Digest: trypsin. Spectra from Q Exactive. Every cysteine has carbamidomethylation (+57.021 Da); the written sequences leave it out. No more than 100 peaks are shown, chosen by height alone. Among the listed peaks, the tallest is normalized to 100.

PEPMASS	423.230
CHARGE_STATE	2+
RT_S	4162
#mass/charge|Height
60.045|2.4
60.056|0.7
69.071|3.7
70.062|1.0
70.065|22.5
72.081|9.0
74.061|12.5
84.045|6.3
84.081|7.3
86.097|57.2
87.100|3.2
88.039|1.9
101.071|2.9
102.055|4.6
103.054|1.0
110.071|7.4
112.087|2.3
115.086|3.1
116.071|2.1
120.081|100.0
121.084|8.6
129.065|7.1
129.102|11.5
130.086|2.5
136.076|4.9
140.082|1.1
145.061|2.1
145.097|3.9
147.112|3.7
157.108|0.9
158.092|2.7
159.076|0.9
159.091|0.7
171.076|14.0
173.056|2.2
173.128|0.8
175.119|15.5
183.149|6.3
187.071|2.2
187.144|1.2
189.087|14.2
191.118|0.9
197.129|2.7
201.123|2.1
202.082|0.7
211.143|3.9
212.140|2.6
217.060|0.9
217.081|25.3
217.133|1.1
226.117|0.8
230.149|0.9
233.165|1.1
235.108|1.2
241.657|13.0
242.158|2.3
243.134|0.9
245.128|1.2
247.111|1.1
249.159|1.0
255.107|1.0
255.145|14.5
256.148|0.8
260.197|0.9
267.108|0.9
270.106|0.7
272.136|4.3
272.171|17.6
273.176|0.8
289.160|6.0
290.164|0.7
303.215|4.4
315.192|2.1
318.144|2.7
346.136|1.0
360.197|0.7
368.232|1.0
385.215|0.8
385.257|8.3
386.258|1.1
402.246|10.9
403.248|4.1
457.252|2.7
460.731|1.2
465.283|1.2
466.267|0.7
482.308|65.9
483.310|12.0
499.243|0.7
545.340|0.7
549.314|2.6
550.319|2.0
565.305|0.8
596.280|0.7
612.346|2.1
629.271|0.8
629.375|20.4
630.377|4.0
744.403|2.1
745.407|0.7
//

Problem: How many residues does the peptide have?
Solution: A total of 7 residues.

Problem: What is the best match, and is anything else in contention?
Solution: TDFPLPR (99%)

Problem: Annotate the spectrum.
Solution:
| m/z | ion |
|---|---|
| 175.119 | y1 |
| 272.171 | y2 |
| 385.257 | y3 |
| 482.308 | y4 |
| 241.657 | y4++ |
| 629.375 | y5 |
| 315.192 | y5++ |
| 744.403 | y6 |
| 217.081 | b2 |
| 157.108 | y1-H2O |
| 158.092 | y1-NH3 |
| 255.145 | y2-NH3 |
| 368.232 | y3-NH3 |
| 465.283 | y4-NH3 |
| 612.346 | y5-NH3 |
| 346.136 | b3-H2O |
| 74.061 | a1 |
| 189.087 | a2 |
| 183.149 | internal-PL-CO |
| 211.143 | internal-PL |
| 217.133 | internal-FP-CO |
| 245.128 | internal-FP |
| 70.065 | imm. P |
| 86.097 | imm. L/I |
| 88.039 | imm. D |
| 112.087 | imm. R-NH3 |
| 120.081 | imm. F |
| 87.100 | imm. L/I isotope |
| 121.084 | imm. F isotope |
| 242.158 | y4++ isotope |
| 256.148 | y2-NH3 isotope |
| 273.176 | y2 isotope |
| 386.258 | y3 isotope |
| 483.310 | y4 isotope |
| 630.377 | y5 isotope |
| 745.407 | y6 isotope |

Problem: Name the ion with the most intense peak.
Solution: The peak at m/z 120.081 belongs to imm. F, i.e. the immonium ion of phenylalanine.